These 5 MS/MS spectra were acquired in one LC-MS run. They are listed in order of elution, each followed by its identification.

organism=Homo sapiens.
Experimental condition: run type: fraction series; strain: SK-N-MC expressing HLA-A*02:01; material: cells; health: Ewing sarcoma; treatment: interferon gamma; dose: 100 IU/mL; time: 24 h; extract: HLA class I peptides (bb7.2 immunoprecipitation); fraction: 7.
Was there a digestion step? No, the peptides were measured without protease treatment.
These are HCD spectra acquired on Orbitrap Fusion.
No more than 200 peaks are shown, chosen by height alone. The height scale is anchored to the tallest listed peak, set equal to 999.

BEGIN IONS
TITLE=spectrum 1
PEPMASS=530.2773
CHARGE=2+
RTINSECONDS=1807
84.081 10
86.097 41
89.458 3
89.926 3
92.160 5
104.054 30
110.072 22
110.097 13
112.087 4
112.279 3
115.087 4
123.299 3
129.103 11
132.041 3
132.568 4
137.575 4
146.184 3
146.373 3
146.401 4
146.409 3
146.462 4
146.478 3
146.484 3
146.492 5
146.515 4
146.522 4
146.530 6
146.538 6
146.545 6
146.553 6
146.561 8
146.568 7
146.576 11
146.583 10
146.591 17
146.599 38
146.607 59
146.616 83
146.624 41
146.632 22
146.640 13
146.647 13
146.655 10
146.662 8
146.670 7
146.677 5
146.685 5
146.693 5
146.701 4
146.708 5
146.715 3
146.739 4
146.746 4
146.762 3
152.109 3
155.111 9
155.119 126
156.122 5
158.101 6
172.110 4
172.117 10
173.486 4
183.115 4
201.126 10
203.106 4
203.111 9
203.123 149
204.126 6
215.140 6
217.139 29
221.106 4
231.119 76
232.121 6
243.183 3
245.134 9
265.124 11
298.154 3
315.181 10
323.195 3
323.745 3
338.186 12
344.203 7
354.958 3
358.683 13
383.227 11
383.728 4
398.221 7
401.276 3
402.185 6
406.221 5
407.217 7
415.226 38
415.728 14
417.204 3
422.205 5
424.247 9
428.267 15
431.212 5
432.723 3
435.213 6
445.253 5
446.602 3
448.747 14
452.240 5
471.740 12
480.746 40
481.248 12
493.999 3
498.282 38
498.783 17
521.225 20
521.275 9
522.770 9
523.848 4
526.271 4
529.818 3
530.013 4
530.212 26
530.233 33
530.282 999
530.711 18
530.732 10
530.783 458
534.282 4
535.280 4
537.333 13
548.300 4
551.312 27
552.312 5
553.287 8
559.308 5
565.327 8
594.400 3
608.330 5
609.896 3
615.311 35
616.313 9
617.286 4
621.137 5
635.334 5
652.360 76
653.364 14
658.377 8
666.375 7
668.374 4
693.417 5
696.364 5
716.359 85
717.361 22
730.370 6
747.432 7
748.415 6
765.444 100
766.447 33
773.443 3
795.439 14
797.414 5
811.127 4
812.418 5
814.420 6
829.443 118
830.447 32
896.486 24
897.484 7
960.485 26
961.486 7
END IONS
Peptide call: VMLTGRHM[Oxidation]V - 0.99
Share of listed intensity explained: 72%; Backbone bonds with an ion: 7 of 8; Protein: Protein yippee-like 5 (YPEL5, P62699)
Peak labels: 530.282: p^2; 530.783: p^2 isotope; 203.123: a2; 829.443: y7; 765.444: y7-64; 716.359: y6; 652.360: y6-64; 231.119: b2; 86.097: imm(L/I); 480.746: y8^2; 498.282: p-64^2; 415.226: y7^2; 615.311: y5; 766.447: y7-64 isotope; 830.447: y7 isotope; 104.054: imm(M); 551.312: y5-64; 960.485: y8; 896.486: y8-64; 110.072: imm(H); 717.361: y6 isotope; 498.783: p-64^2 isotope; 428.267: LTGR internal; 653.364: y6-64 isotope; 795.439: b7; 415.728: y7^2 isotope; 448.747: y8-64^2; 358.683: y6^2; 338.186: y3-64; 481.248: y8^2 isotope; 471.740: b8^2; 265.124: y2; 383.227: y7-64^2; 315.181: TGR internal; 201.126: y2-64; 616.313: y5 isotope; 521.275: p-18^2; 658.377: b6; 398.221: b7^2; 344.203: b3; 961.486: y8 isotope; 897.484: y8-64 isotope; 204.126: a2 isotope; 402.185: y3; 232.121: b2 isotope; 452.240: TGRH internal; 552.312: y5-64 isotope; 812.418: y7-17; 406.221: y7-18^2; 445.253: b4; 383.728: y7-64^2 isotope; 112.087: imm(R-17)

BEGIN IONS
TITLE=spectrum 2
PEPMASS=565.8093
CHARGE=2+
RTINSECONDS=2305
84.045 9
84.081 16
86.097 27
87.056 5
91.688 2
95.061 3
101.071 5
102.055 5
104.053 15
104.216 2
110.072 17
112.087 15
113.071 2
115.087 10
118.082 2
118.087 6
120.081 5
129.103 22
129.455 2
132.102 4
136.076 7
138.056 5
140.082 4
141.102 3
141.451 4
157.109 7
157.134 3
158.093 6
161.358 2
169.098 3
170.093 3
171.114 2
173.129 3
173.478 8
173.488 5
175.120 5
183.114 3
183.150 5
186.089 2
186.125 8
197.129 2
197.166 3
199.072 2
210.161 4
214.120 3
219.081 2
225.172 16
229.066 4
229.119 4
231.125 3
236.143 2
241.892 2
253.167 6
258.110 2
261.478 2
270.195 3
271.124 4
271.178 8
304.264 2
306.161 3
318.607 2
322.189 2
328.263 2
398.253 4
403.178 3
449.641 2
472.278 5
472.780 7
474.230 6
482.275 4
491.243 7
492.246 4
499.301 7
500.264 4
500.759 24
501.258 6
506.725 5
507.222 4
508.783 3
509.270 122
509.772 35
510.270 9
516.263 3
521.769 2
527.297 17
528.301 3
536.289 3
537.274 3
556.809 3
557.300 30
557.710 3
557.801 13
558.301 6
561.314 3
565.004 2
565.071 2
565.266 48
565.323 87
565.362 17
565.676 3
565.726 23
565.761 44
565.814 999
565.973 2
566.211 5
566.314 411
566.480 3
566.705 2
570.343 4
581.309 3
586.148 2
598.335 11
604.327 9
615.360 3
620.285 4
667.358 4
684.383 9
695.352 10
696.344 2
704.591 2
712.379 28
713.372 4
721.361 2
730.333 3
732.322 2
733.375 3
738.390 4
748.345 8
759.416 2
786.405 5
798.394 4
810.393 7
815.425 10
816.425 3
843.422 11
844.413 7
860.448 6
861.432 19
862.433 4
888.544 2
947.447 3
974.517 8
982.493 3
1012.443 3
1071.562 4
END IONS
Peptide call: RLQEANMRL - 0.99
Share of listed intensity explained: 68%; Backbone bonds with an ion: 8 of 8; Protein: Rab GTPase-activating protein 1 (RABGAP1, Q9Y3P9)
Peak labels: 565.814: p^2; 566.314: p^2 isotope; 557.300: p-17^2; 712.379: b6; 86.097: imm(L/I); 861.432: y7; 527.297: b4; 112.087: imm(R-17); 104.053: imm(M); 557.801: p-17^2 isotope; 843.422: b7; 598.335: b5; 815.425: a7; 695.352: b6-17; 684.383: a6; 84.045: imm(E-18); 604.327: y5; 271.178: y2-17; 974.517: y8; 499.301: a4; 558.301: p-17^2 2nd isotope; 253.167: b2-17; 101.071: imm(Q); 87.056: imm(N); 102.055: imm(E); 398.253: b3; 132.102: y1; 500.264: b8^2; 862.433: y7 isotope; 570.343: a5; 270.195: b2; 816.425: a7 isotope; 581.309: b5-17; 516.263: y4-17; 733.375: y6; 528.301: b4 isotope; 556.809: p-18^2; 982.493: b8-17

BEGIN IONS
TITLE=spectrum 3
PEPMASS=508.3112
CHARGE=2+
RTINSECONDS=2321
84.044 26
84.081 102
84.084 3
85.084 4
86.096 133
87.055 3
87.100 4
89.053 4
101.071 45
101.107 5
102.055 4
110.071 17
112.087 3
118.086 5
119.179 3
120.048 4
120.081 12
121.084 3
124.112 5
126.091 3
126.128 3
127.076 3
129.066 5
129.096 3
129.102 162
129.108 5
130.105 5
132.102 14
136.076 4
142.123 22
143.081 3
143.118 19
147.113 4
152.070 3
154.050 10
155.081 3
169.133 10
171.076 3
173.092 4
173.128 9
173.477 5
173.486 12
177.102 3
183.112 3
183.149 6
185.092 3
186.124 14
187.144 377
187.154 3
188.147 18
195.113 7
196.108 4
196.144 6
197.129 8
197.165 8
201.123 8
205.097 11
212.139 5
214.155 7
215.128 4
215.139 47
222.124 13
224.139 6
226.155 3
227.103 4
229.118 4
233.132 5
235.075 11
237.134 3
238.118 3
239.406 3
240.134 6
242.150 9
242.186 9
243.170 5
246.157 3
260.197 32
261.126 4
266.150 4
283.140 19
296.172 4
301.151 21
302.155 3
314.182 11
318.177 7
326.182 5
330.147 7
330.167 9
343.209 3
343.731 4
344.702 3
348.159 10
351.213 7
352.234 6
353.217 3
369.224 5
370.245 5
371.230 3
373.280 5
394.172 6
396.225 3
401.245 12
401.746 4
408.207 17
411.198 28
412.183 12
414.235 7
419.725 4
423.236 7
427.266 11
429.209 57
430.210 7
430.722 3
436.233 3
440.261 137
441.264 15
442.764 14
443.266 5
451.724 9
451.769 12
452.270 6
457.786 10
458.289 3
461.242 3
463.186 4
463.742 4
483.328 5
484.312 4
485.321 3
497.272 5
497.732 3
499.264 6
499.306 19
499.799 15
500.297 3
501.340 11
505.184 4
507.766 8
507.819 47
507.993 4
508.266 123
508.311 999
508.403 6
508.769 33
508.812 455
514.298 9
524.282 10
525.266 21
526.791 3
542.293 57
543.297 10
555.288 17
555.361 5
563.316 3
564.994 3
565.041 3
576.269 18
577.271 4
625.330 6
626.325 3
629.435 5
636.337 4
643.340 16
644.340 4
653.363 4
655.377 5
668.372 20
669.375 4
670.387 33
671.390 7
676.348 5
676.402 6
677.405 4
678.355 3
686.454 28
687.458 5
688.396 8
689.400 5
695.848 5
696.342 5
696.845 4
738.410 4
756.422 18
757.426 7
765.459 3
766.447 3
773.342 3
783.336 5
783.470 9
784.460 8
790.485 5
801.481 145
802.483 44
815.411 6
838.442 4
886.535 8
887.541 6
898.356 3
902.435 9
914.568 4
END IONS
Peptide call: TIDGKQIKL - 0.99
Share of listed intensity explained: 67%; Backbone bonds with an ion: 8 of 8; Protein: Ras-related protein Rab-2A (RAB2A, P61019)
Peak labels: 508.311: p^2; 508.812: p^2 isotope; 187.144: a2; 801.481: y7; 86.096: imm(L/I); 84.081: imm(K-17); 429.209: DGKQ internal; 215.139: b2; 101.071: imm(Q); 802.483: y7 isotope; 260.197: y2; 686.454: y6; 84.044: imm(Q-17); 301.151: DGK internal; 499.306: p-18^2; 188.147: a2 isotope; 756.422: b7; 643.340: b6; 499.799: p-17^2; 132.102: y1; 442.764: b8^2; 186.124: GK internal; 401.245: y7^2; 501.340: y4; 314.182: GKQ internal; 427.266: GKQI internal; 457.786: y8^2; 242.186: y2-18; 330.167: b3; 242.150: QI internal; 783.470: y7-18; 784.460: y7-17; 197.129: b2-18; 214.155: QI-28 internal; 430.210: DGKQ internal isotope; 757.426: b7 isotope; 414.235: IDGK internal; 625.330: b6-18; 101.107: imm(K); 373.280: y3; 629.435: y5; 370.245: KQI internal; 243.170: y2-17; 443.266: b8^2 isotope; 687.458: y6 isotope; 497.272: b5-18; 483.328: y4-18; 87.100: imm(L/I) isotope; 343.731: y6^2; 401.746: y7^2 isotope; 484.312: y4-17; 914.568: y8; 738.410: b7-18; 85.084: imm(K-17) isotope; 644.340: b6 isotope; 229.118: ID internal; 458.289: y8^2 isotope; 302.155: DGK internal isotope; 500.297: p-17^2 isotope
Probably co-isolated: ISM[Oxidation]IDPPRA/2 at m/z 508.27, with 201.123: b2; 246.157: y2; 343.209: y3; 348.159: b3; 440.261: y4; 461.242: b4; 555.288: y5; 576.269: b5; 668.372: y6; 815.411: y7; 902.435: y8

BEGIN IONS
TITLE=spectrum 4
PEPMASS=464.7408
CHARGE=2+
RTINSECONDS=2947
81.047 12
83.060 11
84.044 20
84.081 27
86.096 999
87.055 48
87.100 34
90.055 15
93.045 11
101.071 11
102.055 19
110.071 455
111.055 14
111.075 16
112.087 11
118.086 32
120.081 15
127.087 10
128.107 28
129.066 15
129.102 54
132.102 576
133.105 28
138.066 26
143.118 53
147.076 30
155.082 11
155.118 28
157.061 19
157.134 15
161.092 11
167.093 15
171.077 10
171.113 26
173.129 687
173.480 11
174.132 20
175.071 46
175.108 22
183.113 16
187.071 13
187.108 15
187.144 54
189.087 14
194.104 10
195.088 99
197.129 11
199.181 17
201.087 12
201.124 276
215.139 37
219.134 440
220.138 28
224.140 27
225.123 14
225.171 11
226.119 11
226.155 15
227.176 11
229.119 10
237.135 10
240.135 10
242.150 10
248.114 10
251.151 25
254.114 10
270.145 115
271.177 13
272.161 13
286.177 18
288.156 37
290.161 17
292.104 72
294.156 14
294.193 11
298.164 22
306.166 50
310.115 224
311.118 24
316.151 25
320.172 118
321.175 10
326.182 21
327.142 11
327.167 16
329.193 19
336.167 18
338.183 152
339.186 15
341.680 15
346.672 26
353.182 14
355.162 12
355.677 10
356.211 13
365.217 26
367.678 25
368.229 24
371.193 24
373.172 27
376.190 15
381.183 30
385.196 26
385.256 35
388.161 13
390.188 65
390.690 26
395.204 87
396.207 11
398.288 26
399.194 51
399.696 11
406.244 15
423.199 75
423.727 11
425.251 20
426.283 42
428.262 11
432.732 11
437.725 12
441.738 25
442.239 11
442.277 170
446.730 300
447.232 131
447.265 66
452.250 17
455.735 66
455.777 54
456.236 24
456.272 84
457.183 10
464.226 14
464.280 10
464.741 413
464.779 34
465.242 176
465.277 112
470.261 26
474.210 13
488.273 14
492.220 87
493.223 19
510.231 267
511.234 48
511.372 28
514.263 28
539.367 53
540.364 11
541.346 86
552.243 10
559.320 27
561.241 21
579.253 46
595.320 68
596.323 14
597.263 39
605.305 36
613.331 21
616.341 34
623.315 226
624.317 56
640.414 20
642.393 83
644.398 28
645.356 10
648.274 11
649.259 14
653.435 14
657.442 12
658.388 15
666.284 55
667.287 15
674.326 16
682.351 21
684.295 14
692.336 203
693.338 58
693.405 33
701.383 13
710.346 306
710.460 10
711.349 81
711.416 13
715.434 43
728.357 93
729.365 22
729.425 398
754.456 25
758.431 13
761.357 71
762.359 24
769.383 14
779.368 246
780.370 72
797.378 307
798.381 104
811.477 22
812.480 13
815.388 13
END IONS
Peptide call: SLHGDISSL - 0.99
Share of listed intensity explained: 65%; Backbone bonds with an ion: 7 of 8; Protein: Nuclear pore complex protein Nup214 (NUP214, P35658)
Peak labels: 86.096: imm(L/I); 173.129: a2; 132.102: y1; 110.071: imm(H); 219.134: y2; 464.741: p^2; 797.378: b8; 710.346: b7; 201.124: b2; 510.231: b5; 779.368: b8-18; 623.315: b6; 310.115: HGD internal; 692.336: b7-18; 465.242: p^2 isotope; 338.183: b3; 320.172: b3-18; 798.381: b8 isotope; 195.088: HG internal; 728.357: y7; 395.204: b4; 492.220: b5-18; 711.349: b7 isotope; 423.199: LHGD internal; 780.370: b8-18 isotope; 595.320: a6; 455.735: p-18^2; 390.188: b8-18^2; 693.338: b7-18 isotope; 624.317: b6 isotope; 399.194: b8^2; 306.166: y3; 511.234: b5 isotope; 175.071: SS internal; 288.156: y3-18; 605.305: b6-18; 87.100: imm(L/I) isotope; 147.076: SS-28 internal; 220.138: y2 isotope; 133.105: y1 isotope; 373.172: GDIS internal; 390.690: b8-18^2 isotope; 346.672: b7-18^2; 316.151: DIS internal; 251.151: LH internal; 311.118: HGD internal isotope; 456.236: p-18^2 isotope; 729.365: y7 isotope; 682.351: a7; 174.132: a2 isotope; 493.223: b5-18 isotope; 157.061: SS-18 internal; 111.075: imm(H) isotope; 183.113: b2-18; 339.186: b3 isotope; 167.093: HG-28 internal; 596.323: a6 isotope; 769.383: a8; 399.696: b8^2 isotope; 396.207: b4 isotope; 229.119: DI internal; 355.677: b7^2; 321.175: b3-18 isotope

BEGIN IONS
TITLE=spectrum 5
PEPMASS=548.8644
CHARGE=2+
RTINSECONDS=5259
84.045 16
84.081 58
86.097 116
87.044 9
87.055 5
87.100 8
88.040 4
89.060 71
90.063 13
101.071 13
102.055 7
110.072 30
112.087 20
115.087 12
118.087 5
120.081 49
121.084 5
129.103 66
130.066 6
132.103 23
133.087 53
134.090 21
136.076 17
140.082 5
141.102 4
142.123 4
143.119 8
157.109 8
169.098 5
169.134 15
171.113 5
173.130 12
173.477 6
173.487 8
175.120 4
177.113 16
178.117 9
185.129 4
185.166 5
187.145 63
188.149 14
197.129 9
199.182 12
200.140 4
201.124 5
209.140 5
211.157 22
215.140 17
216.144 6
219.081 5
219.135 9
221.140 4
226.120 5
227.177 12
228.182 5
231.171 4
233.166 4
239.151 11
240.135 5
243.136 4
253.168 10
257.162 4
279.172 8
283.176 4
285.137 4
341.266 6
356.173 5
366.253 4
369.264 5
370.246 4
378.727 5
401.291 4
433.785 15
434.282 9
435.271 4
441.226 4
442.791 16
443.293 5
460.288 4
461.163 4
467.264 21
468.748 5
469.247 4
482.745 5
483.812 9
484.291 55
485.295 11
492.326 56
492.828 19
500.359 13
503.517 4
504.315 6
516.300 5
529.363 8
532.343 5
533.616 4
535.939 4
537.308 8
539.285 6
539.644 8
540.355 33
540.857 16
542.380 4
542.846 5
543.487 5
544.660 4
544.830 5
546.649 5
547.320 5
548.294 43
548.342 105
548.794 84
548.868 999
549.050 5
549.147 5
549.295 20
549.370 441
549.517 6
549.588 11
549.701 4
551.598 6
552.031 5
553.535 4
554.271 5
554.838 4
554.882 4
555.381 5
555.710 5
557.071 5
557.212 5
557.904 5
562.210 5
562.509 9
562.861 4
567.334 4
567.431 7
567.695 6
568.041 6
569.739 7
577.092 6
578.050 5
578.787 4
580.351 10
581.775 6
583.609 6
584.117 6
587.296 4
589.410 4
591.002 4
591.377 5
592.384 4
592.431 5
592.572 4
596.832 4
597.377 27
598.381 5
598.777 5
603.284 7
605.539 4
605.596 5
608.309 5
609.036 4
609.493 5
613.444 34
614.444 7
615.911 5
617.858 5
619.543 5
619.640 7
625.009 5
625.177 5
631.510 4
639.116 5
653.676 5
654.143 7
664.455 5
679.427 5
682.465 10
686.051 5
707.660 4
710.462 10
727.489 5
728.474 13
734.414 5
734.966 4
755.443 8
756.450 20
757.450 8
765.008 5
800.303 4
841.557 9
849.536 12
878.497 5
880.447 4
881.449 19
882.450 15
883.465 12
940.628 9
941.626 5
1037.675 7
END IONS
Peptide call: RVIDLLRVI - 0.99
Share of listed intensity explained: 41%; Backbone bonds with an ion: 8 of 8; Protein: Ataxin-10 (ATXN10, Q9UBB4)
Peak labels: 548.868: p^2; 86.097: imm(L/I); 484.291: b4; 613.444: y5; 540.355: p-17^2; 597.377: b5; 132.103: y1; 467.264: b4-17; 112.087: imm(R-17); 540.857: p-17^2 isotope; 433.785: b7^2; 500.359: y4; 728.474: y6; 849.536: b7-17; 239.151: b2-17; 485.295: b4 isotope; 580.351: b5-17; 710.462: b6; 682.465: a6; 841.557: y7; 940.628: y8; 87.100: imm(L/I) isotope; 614.444: y5 isotope; 341.266: a3; 941.626: y8 isotope; 598.381: b5 isotope; 369.264: b3; 88.040: imm(D); 370.246: y3-17; 231.171: y2